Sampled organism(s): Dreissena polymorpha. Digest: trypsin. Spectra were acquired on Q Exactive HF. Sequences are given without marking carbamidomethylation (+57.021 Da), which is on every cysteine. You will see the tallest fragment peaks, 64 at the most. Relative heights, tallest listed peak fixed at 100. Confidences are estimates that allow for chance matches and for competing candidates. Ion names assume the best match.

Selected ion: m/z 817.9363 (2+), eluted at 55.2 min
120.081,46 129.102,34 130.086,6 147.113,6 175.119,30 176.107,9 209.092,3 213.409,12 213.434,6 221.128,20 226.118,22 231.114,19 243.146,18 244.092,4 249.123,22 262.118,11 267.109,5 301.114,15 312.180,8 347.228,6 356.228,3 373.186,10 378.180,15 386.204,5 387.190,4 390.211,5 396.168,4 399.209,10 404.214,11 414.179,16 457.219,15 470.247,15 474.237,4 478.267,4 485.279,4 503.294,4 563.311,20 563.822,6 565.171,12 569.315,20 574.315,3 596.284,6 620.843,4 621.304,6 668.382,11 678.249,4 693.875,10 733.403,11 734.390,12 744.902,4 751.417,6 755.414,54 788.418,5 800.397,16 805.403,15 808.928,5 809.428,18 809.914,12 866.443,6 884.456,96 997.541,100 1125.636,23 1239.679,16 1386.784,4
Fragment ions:
y1	175.119
y2	312.180
y3	399.209
y4	470.247
y5	569.315
y6	668.382
y7	755.414
y8	884.456
y9	997.541
y10	1125.636
y11	1239.679
y12++	693.875
b2	249.123
b6	751.417
y8-H2O	866.443
b2-H2O	231.114
b3-H2O	378.180
b5-NH3	621.304
b6-H2O	733.403
b6-NH3	734.390
b10-H2O++	574.315
a2	221.128
parent-H2O++	808.928
parent-NH3++	809.428
int. NK	243.146
int. FN	262.118
int. NKL	356.228
int. FNK	390.211
int. FNKL	503.294
Imm-F	120.081
Top candidate: FTFNKLESVVASHR
Match confidence: 0.99
Runners-up: none close
Calculated monoisotopic mass: 1633.8576 Da | Mass error: +0.2 ppm | Share of listed intensity explained: 67% | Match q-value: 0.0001 | Taxon: Dreissena polymorpha | Observed mass: 1633.858 Da | Order not shown by the fragments: F1-T2